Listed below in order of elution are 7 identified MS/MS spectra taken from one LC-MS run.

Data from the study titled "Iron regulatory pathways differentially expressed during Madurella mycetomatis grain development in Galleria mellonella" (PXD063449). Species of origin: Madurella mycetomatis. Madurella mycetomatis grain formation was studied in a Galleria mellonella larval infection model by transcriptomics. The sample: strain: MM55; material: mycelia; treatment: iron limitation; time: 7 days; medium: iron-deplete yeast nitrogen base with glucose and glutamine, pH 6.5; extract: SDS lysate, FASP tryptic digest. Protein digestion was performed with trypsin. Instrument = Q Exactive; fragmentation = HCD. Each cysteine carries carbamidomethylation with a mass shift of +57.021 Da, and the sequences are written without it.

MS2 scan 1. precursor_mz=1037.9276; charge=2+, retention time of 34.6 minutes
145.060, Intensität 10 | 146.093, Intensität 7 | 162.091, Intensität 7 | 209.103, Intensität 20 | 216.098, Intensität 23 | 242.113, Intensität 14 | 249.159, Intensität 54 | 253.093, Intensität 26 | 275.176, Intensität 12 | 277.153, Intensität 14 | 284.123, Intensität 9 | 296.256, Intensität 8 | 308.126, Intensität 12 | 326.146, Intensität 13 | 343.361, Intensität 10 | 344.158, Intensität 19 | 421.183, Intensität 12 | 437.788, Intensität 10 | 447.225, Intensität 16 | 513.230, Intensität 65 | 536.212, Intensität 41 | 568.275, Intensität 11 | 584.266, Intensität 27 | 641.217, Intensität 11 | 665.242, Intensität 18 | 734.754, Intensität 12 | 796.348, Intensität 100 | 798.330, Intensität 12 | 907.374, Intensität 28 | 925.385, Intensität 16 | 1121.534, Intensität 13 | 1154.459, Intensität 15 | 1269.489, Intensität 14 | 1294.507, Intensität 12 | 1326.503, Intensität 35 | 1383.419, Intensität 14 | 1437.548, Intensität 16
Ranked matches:
1. LYSGAGAEGDNDEPDAHDEL (confidence 0.90)
Labelled peaks: 513.230 [y4] | 584.266 [y5] | 796.348 [y7] | 925.385 [y8] | 1154.459 [y10] | 1269.489 [y11] | 1326.503 [y12] | 277.153 [b2] | 907.374 [y8-H2O] | 1437.548 [y13-H2O] | 249.159 [a2] | 145.060 [internal-SG] | 209.103 [internal-AH] | 216.098 [internal-SGA] | 253.093 [internal-HD] | 284.123 [internal-PDA] | 308.126 [internal-YSG] | 421.183 [internal-PDAH] | 536.212 [internal-PDAHD]

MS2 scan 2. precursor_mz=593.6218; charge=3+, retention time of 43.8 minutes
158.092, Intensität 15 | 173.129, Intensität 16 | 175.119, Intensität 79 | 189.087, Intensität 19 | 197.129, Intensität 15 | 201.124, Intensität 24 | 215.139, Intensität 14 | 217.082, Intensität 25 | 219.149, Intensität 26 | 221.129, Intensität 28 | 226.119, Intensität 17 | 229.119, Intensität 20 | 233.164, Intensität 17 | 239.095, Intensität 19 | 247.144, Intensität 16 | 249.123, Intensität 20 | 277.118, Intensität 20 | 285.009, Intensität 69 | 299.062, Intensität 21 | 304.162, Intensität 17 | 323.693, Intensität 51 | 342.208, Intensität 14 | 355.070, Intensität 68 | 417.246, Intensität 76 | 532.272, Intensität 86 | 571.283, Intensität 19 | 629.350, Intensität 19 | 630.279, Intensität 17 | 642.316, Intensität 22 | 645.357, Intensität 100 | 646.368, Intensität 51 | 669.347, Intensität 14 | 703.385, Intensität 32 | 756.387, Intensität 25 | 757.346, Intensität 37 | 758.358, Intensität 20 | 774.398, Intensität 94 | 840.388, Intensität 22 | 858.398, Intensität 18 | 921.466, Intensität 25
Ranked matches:
1. KNVGDGADTFELDLER (confidence 0.99)
Labelled peaks: 175.119 [y1] | 304.162 [y2] | 417.246 [y3] | 532.272 [y4] | 645.357 [y5] | 774.398 [y6] | 921.466 [y7] | 571.283 [b6] | 642.316 [b7] | 757.346 [b8] | 858.398 [b9] | 158.092 [y1-NH3] | 756.387 [y6-H2O] | 226.119 [b2-NH3] | 249.123 [b5-NH3++] | 840.388 [b9-H2O] | 189.087 [internal-DT-CO] | 201.124 [internal-LD-CO] | 217.082 [internal-DT] | 229.119 [internal-LD] | 277.118 [internal-FE]

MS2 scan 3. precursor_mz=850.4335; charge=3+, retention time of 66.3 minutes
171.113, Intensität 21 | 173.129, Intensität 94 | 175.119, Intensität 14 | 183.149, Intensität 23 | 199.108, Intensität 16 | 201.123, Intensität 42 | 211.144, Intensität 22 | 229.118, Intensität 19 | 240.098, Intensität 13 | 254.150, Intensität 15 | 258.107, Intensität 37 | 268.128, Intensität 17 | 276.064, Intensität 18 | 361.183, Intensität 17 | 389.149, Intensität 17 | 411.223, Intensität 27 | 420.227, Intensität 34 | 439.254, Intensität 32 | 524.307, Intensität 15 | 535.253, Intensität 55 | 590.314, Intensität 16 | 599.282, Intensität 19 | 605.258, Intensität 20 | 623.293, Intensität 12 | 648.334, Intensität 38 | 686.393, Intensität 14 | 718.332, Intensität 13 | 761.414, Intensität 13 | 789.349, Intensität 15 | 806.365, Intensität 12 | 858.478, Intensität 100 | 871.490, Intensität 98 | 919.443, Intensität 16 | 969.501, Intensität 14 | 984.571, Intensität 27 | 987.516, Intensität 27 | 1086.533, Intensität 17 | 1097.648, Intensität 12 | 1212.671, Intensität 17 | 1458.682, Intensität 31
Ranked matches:
1. SLPTSYNKDLQESVEPLIDCIK (confidence 0.90)
Labelled peaks: 420.227 [y3] | 535.253 [y4] | 268.128 [y4++] | 648.334 [y5] | 761.414 [y6] | 858.478 [y7] | 987.516 [y8] | 201.123 [b2] | 969.501 [y8-H2O] | 173.129 [a2] | 171.113 [internal-PT-CO] | 183.149 [internal-LP-CO] | 199.108 [internal-PT] | 211.144 [internal-LP] | 229.118 [internal-DL] | 240.098 [internal-QE-H2O] | 258.107 [internal-QE] | 276.064 [internal-DC] | 389.149 [internal-IDC] | 439.254 [internal-VEPL] | 599.282 [internal-PLIDC]

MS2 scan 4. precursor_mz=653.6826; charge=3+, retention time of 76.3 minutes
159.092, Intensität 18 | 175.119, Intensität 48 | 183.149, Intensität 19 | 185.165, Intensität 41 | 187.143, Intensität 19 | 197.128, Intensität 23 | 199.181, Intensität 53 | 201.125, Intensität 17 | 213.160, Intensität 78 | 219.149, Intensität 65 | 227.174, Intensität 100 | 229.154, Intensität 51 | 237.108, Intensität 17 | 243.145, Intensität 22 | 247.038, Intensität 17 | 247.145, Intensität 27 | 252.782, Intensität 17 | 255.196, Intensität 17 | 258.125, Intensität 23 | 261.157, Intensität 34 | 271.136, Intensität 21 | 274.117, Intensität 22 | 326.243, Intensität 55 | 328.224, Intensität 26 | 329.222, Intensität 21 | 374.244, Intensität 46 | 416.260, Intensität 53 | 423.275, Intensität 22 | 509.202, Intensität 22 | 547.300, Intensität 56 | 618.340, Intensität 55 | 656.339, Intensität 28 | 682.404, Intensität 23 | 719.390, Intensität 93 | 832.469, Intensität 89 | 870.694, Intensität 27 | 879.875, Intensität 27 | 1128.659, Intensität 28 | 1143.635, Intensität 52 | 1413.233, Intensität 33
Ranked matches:
1. GGGVIQGSASEAILTAMVAAR (confidence 0.90)
Labelled peaks: 175.119 [y1] | 416.260 [y4] | 547.300 [y5] | 618.340 [y6] | 719.390 [y7] | 832.469 [y8] | 271.136 [b4] | 656.339 [b8] | 243.145 [a4] | 328.224 [internal-ILT]

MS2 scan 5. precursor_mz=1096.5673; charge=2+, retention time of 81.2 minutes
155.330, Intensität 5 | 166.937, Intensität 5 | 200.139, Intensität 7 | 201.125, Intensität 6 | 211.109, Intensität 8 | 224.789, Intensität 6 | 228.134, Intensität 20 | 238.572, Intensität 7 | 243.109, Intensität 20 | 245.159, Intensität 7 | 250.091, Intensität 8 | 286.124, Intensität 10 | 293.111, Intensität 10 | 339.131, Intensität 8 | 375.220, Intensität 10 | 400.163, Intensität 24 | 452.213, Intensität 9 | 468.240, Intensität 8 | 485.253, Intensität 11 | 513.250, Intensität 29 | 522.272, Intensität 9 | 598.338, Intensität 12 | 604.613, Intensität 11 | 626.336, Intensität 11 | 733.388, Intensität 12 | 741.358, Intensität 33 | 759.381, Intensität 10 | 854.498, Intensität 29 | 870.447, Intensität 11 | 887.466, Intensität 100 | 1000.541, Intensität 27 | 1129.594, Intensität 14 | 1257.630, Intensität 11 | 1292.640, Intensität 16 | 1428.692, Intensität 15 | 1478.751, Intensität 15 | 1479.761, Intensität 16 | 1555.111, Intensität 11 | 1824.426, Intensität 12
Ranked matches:
1. LNQGTSISVYELPGMNLLDK (confidence 0.90)
Labelled peaks: 375.220 [y3] | 733.388 [y6] | 887.466 [y8] | 1000.541 [y9] | 1129.594 [y10] | 1292.640 [y11] | 1478.751 [y13] | 228.134 [b2] | 870.447 [y8-NH3] | 211.109 [b2-NH3] | 200.139 [a2] | 201.125 [internal-SI] | 243.109 [internal-NQ] | 293.111 [internal-YE] | 400.163 [internal-PGMN] | 513.250 [internal-PGMNL] | 1479.761 [y13 isotope]

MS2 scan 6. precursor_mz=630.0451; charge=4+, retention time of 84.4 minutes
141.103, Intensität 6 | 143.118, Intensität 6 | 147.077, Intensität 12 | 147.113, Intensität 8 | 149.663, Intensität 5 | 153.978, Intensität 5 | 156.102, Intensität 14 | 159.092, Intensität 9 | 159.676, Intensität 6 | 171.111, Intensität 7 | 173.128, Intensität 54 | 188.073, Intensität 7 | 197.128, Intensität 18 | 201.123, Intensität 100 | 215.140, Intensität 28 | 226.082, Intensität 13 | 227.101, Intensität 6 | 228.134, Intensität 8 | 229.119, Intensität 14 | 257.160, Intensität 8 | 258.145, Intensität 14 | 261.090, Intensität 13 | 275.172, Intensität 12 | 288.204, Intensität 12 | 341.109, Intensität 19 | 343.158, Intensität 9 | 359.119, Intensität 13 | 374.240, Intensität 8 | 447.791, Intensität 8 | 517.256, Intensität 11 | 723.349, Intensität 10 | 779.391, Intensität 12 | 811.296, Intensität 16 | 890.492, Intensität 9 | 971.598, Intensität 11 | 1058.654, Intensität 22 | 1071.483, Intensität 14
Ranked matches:
1. DIENDLMELFDYEHHEIVQK (confidence 0.90)
Labelled peaks: 147.113 [y1] | 275.172 [y2] | 374.240 [y3] | 890.492 [y7] | 779.391 [y12++] | 229.119 [b2] | 257.160 [y2-H2O] | 258.145 [y2-NH3] | 201.123 [a2] | 341.109 [internal-END-H2O] | 359.119 [internal-END] | 517.256 [internal-HHEI]

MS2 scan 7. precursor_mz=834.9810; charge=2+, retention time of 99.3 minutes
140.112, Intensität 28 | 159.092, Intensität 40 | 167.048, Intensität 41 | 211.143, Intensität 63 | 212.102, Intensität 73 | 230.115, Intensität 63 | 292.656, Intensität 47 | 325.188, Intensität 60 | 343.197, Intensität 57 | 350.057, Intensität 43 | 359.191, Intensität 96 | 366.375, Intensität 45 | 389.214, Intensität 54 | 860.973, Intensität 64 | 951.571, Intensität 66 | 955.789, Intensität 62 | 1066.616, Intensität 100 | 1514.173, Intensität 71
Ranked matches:
1. QTIFLPLIGLVDPDK (confidence 0.90)
Labelled peaks: 359.191 [y3] | 1066.616 [y10] | 230.115 [b2] | 343.197 [b3] | 212.102 [b2-H2O] | 325.188 [b3-H2O] | 211.143 [internal-LP]